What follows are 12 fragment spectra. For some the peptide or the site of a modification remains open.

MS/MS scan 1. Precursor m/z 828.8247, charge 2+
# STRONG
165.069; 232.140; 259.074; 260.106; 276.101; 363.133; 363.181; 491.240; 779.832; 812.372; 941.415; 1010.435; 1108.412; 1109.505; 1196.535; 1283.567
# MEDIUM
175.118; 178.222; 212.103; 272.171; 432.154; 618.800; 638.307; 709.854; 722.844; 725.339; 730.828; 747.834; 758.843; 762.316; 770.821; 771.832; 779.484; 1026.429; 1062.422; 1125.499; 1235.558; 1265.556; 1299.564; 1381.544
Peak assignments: 175.118 (y1 +R) | 232.140 (y2 +G) | 363.181 (y3 +M) | 491.240 (y4 +Q) | 638.307 (y5 +F) | 725.339 (y6 +S) | 812.372 (y7 +S) | 941.415 (y8 +E) | 1108.412 (y9 +S[+79.9663]) | 1381.544 (y12 +SSV) | 276.101 (b2 +M[+15.9949]Q) | 363.133 (b3 +S) | 1010.435 (y9-H3PO4) | 1109.505 (y10-H3PO4) | 1283.567 (y12-H3PO4) | 212.103 (b2-CH4SO) | 259.074 (b2-NH3) | 432.154 (b4-H2O) | 779.832 (precursor-H3PO4++) | 260.106 (int QM)
Assignment: M[+15.9949]QSSVS[+79.9663]ESSFQMGR - 0.99
Chemical formula: C62H102N19O28PS2; Share of listed intensity explained: 62%

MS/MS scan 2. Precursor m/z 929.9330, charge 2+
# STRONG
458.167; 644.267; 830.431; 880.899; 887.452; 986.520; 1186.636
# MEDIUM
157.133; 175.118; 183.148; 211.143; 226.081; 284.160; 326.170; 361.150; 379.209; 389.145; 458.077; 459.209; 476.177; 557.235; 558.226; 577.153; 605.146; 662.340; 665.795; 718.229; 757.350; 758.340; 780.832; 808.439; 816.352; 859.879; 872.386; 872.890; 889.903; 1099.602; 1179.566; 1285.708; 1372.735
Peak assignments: 175.118 (y1 +R) | 379.209 (y3 +GF) | 662.340 (y5 +PW) | 830.431 (y7 +PA) | 887.452 (y8 +G) | 986.520 (y9 +V) | 1099.602 (y10 +L) | 1186.636 (y11 +S) | 1285.708 (y12 +V) | 1372.735 (y13 +S) | 226.081 (b2-H3PO4) | 389.145 (b3-H3PO4) | 476.177 (b4-H3PO4)
Assignment: [+42.0106]-S[+79.9663]NYSVSLVGPAPWGFR - 0.99
Chemical formula: C83H120N21O26P; Share of listed intensity explained: 45%

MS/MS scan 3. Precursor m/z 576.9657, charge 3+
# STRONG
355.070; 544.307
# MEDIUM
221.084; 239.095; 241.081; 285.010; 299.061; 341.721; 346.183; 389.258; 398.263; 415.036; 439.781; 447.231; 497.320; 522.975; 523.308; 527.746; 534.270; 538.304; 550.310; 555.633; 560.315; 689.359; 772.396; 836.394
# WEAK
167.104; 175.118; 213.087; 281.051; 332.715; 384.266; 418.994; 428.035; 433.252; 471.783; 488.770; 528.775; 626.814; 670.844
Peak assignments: 175.118 (y1 +R) | 346.183 (y4 +GGG) | 447.231 (y5 +T) | 560.315 (y6 +L) | 689.359 (y7 +E) | 836.394 (y8 +M[+15.9949]) | 772.396 (y8-CH4SO) | 341.721 (b6-H3PO4++) | 398.263 (b7-H3PO4++) | 471.783 (b8-H3PO4++) | 544.307 (precursor-H3PO4+++) | 555.633 (precursor-CH4SO+++)
Assignment: RKSS[+79.9663]KLIM[+15.9949]ELTGGGR - 0.50; RKS[+79.9663]SKLIM[+15.9949]ELTGGGR - 0.45
The fragments leave the site open.

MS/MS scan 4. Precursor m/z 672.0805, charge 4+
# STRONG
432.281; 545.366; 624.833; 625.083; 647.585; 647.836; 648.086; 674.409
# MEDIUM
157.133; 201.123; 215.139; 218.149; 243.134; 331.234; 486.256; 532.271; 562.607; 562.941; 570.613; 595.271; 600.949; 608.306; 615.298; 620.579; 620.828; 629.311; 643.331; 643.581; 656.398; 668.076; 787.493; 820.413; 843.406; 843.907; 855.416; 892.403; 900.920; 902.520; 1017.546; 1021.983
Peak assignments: nothing assigned
Assignment: unknown

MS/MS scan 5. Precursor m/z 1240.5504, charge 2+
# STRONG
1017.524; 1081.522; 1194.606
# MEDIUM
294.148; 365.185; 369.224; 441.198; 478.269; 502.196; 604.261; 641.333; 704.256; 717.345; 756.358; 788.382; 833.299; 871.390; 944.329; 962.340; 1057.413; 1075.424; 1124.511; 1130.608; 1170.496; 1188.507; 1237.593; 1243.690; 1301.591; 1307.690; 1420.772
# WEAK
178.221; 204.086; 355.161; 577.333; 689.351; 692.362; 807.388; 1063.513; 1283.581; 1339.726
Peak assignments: 294.148 (y2 +M[+15.9949]K) | 365.185 (y3 +A) | 478.269 (y4 +L) | 641.333 (y5 +Y) | 756.358 (y6 +D) | 871.390 (y7 +D) | 1081.522 (y9 +PI) | 1194.606 (y10 +L) | 1307.690 (y11 +L) | 1420.772 (y12 +L) | 577.333 (y5-CH4SO) | 692.362 (y6-CH4SO) | 807.388 (y7-CH4SO) | 1017.524 (y9-CH4SO) | 1063.513 (y9-H2O) | 1130.608 (y10-CH4SO) | 1243.690 (y11-CH4SO) | 355.161 (b4-H3PO4) | 502.196 (b5-H3PO4) | 704.256 (b7-H3PO4) | 833.299 (b8-H3PO4) | 962.340 (b9-H3PO4) | 1075.424 (b10-H3PO4) | 1188.507 (b11-H3PO4) | 1301.591 (b12-H3PO4) | 441.198 (int PIDD) | 604.261 (int PIDDY) | 717.345 (int PIDDYL)
Assignment: S[+79.9663]LGDM[+15.9949]SDEELLLPIDDYLAM[+15.9949]K - 0.90; SLGDM[+15.9949]S[+79.9663]DEELLLPIDDYLAM[+15.9949]K - 0.10
The fragments leave the site open.
Chemical formula: C103H167N22O42PS2; Share of listed intensity explained: 86%

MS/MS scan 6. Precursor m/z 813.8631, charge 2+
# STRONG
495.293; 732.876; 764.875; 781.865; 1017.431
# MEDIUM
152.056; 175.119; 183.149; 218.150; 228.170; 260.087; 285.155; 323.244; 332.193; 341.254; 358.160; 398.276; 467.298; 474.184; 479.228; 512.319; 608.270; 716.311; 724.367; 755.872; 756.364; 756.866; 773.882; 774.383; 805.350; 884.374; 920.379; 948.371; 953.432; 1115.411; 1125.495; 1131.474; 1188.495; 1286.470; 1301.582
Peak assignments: 218.150 (y2 +AK) | 332.193 (y3 +N) | 479.228 (y4 +M[+15.9949]) | 608.270 (y5 +E) | 1115.411 (y9) | 1286.470 (y11 +GN) | 228.170 (b2 +KV) | 341.254 (b3 +L) | 398.276 (b4 +G) | 512.319 (b5 +N) | 920.379 (y8-H3PO4) | 1017.431 (y9-H3PO4) | 1188.495 (y11-H3PO4) | 1301.582 (y12-H3PO4) | 323.244 (b3-H2O) | 495.293 (b5-NH3) | 1131.474 (b10-NH3) | 764.875 (precursor-H3PO4++) | 781.865 (precursor-CH4SO++) | 805.350 (precursor-NH3++) | 285.155 (int LGN)
Assignment: KVLGNPS[+79.9663]NEEM[+15.9949]NAK - 0.99
Chemical formula: C63H108N19O27PS; Share of listed intensity explained: 64%

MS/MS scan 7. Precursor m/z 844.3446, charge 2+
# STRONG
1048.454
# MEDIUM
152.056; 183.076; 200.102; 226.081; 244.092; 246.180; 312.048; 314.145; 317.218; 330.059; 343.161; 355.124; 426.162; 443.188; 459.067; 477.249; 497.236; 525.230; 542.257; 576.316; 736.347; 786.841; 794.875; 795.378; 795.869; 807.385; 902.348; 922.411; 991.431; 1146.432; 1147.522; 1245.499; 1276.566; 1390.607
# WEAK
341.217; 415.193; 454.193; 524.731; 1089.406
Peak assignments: 246.180 (y2 +VK) | 317.218 (y3 +A) | 477.249 (y4 +C[+57.0215]) | 576.316 (y5 +V) | 736.347 (y6 +C[+57.0215]) | 807.385 (y7 +A) | 922.411 (y8 +D) | 1089.406 (y9 +S[+79.9663]) | 1146.432 (y10 +G) | 1245.499 (y11 +V) | 200.102 (b2 +AQ) | 314.145 (b3 +N) | 443.188 (b4 +E) | 542.257 (b5 +V) | 991.431 (y9-H3PO4) | 1048.454 (y10-H3PO4) | 524.731 (y10-H3PO4++) | 1147.522 (y11-H3PO4) | 1276.566 (y12-H3PO4) | 1390.607 (y13-H3PO4) | 183.076 (b2-NH3) | 426.162 (b4-NH3) | 525.230 (b5-NH3) | 415.193 (a4) | 226.081 (int NE-H2O) | 244.092 (int NE) | 343.161 (int NEV)
Assignment: AQNEVGS[+79.9663]DAC[+57.0215]VC[+57.0215]AVK - 0.99
Chemical formula: C63H107N20O28PS2; Share of listed intensity explained: 82%

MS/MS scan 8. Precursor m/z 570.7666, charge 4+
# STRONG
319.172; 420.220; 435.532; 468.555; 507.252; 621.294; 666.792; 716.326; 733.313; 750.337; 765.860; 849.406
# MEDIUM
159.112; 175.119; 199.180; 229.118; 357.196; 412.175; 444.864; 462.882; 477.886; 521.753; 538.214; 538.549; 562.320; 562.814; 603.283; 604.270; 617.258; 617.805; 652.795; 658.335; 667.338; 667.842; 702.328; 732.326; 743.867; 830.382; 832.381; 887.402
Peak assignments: 175.119 (y1 +R) | 319.172 (y3 +GS) | 420.220 (y4 +T) | 507.252 (y5 +S) | 621.294 (y6 +N) | 750.337 (y7 +E) | 849.406 (y8 +V) | 617.258 (b10++) | 666.792 (b11++ +V) | 444.864 (b11+++) | 716.326 (b12++ +V) | 477.886 (b12+++) | 765.860 (b13++ +V) | 830.382 (b14++ +E) | 887.402 (b15++ +N) | 603.283 (y6-H2O) | 732.326 (y7-H2O) | 733.313 (y7-NH3) | 832.381 (y8-NH3) | 617.805 (b11-H3PO4++) | 667.338 (b12-H3PO4++) | 229.118 (int VE) | 667.842 (b12-H3PO4++ iso1)
Assignment: AKRSDS[+79.9663]GKYC[+57.0215]VVVENSTGSR - 0.50; AKRS[+79.9663]DSGKYC[+57.0215]VVVENSTGSR - 0.45
The fragments leave the site open.

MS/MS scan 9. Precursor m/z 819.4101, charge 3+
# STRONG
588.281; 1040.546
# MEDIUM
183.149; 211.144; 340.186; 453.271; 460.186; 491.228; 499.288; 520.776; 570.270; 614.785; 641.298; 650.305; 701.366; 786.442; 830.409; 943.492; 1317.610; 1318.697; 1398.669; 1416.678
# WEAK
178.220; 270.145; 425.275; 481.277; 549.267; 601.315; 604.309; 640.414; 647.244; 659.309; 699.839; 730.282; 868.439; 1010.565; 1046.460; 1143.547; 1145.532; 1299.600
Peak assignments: nothing assigned
Assignment: not identified

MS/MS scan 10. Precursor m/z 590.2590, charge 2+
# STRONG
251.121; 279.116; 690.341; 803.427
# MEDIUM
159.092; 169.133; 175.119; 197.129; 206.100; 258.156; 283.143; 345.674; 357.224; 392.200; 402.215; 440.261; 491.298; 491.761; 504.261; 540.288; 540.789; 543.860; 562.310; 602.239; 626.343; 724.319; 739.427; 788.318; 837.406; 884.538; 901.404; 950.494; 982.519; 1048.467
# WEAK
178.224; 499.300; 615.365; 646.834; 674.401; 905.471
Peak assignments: 175.119 (y1 +R) | 602.239 (y4 +M[+15.9949]VT[+79.9663]) | 788.318 (y5 +W) | 901.404 (y6 +L) | 1048.467 (y7 +F) | 279.116 (b2 +MF) | 392.200 (b3 +L) | 258.156 (y2-H3PO4) | 357.224 (y3-H3PO4) | 504.261 (y4-H3PO4) | 690.341 (y5-H3PO4) | 724.319 (y5-CH4SO) | 345.674 (y5-H3PO4++) | 803.427 (y6-H3PO4) | 837.406 (y6-CH4SO) | 402.215 (y6-H3PO4++) | 950.494 (y7-H3PO4) | 251.121 (a2) | 159.092 (W immonium)
Assignment: MFLWM[+15.9949]VT[+79.9663]R - 0.99
Chemical formula: C51H79N12O14PS2; Share of listed intensity explained: 68%

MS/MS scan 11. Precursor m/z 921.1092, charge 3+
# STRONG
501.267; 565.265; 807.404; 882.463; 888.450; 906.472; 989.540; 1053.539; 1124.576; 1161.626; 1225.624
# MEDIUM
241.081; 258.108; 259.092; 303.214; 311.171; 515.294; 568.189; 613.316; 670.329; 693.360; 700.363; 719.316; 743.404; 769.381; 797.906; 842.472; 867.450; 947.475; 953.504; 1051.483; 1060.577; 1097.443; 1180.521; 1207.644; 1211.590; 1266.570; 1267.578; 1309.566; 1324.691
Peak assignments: 565.265 (y5) | 693.360 (y6 +K) | 807.404 (y7 +N) | 906.472 (y8 +V) | 1053.539 (y9 +F) | 1124.576 (y10 +A) | 1225.624 (y11 +T) | 613.316 (y11++) | 1324.691 (y12 +V) | 700.363 (b6) | 1051.483 (b9 +S[+79.9663]LA) | 1180.521 (b10 +E) | 1309.566 (b11 +E) | 719.316 (b12++ +Q) | 501.267 (y5-CH4SO) | 743.404 (y7-CH4SO) | 842.472 (y8-CH4SO) | 989.540 (y9-CH4SO) | 1060.577 (y10-CH4SO) | 1161.626 (y11-CH4SO) | 311.171 (b3-H2O) | 769.381 (b7-H3PO4) | 882.463 (b8-H3PO4) | 953.504 (b9-H3PO4) | 1211.590 (b11-H3PO4) | 670.329 (b12-H3PO4++) | 888.450 (precursor-H3PO4+++) | 241.081 (int EE-H2O) | 258.108 (int EQ) | 259.092 (int EE)
Assignment: LSQDKQS[+79.9663]LAEEQVTAFVNKPSM[+15.9949]SK - 0.85; LS[+79.9663]QDKQSLAEEQVTAFVNKPSM[+15.9949]SK - 0.10
The fragments leave the site open.
Chemical formula: C114H190N31O44PS; Share of listed intensity explained: 82%

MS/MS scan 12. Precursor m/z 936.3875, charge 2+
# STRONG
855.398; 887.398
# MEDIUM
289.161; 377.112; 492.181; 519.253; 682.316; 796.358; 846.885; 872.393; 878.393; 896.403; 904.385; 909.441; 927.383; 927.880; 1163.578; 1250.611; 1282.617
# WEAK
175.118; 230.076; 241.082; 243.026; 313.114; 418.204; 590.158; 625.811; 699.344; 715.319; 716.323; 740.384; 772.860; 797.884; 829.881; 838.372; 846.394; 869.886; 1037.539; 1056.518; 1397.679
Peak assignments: 175.118 (y1 +R) | 289.161 (y2 +N) | 418.204 (y3 +E) | 519.253 (y4 +T) | 682.316 (y5 +Y) | 796.358 (y6 +N) | 909.441 (y7 +I) | 1037.539 (y8 +K) | 230.076 (b2 +DN) | 377.112 (b3 +M[+15.9949]) | 1163.578 (y10-H3PO4) | 1250.611 (y11-H3PO4) | 625.811 (y11-H3PO4++) | 1397.679 (y12-H3PO4) | 699.344 (y12-H3PO4++) | 772.860 (y13-H3PO4++) | 829.881 (y14-H3PO4++) | 313.114 (b3-CH4SO) | 887.398 (precursor-H3PO4++) | 904.385 (precursor-CH4SO++) | 927.383 (precursor-H2O++) | 927.880 (precursor-H2O++ iso1)
Assignment: DNM[+15.9949]FSGS[+79.9663]KINYTENR - 0.65; DNM[+15.9949]FS[+79.9663]GSKINYTENR - 0.30
The fragments leave the site open.

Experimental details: The sample under study is from Mus musculus.